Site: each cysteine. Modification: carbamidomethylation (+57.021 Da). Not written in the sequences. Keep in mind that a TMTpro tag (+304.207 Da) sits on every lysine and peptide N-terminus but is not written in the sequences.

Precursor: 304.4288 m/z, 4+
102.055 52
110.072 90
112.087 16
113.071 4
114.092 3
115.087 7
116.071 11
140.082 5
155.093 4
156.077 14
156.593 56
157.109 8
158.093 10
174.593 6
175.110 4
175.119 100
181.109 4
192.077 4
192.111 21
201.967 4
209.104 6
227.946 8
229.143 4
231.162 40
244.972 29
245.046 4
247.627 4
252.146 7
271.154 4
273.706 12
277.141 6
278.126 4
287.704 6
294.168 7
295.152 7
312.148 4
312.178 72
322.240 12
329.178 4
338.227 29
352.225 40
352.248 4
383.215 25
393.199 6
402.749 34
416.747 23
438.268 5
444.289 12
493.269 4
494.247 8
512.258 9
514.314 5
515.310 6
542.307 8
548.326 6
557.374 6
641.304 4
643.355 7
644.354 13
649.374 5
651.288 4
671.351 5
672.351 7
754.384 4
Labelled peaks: {"y1 +R": 175.119, "y2 +H": 312.178, "y2 2+": 156.593, "y3 +A": 383.215, "y3 2+": 192.111, "y4 +E": 512.258, "y5 +E": 641.304, "y6 +L": 754.384, "b1 2+ +R": 231.162, "b2 2+ +L": 287.704, "b3 2+ +E": 352.225, "b4 2+ +E": 416.747, "y1-H2O": 157.109, "y1-NH3": 158.093, "y2-H2O": 294.168, "y2-NH3": 295.152, "y4-H2O": 494.247, "y4-H2O 2+": 247.627, "y5-H2O 2+": 312.148, "b2-NH3": 557.374, "int(AH-CO)": 181.109, "int(AH)": 209.104, "immonium E": 102.055, "immonium H": 110.072, "immonium R-NH3": 112.087}
ID: RLEEAHR
Confidence: confident
Calculated mass: 1213.6852 Da | Precursor error: +0.7 ppm | Explained intensity: 66% | Organism: Homo sapiens | Precursor neutral mass: 1213.686 Da | Residues the ladder does not order: none

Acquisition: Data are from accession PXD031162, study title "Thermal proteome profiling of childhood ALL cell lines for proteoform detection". Sample: Homo sapiens. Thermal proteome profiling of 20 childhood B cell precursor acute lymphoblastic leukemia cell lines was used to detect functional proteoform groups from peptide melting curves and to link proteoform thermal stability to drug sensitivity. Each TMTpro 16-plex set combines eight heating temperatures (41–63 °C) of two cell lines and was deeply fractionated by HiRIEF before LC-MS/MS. Recorded for this sample: material: cells; health: childhood B cell precursor acute lymphoblastic leukemia; extract: soluble protein after heat treatment; fraction: 55. Proteolysis was carried out with trypsin. The peptide ions were fragmented by HCD; the mass spectrometer was Q Exactive HF.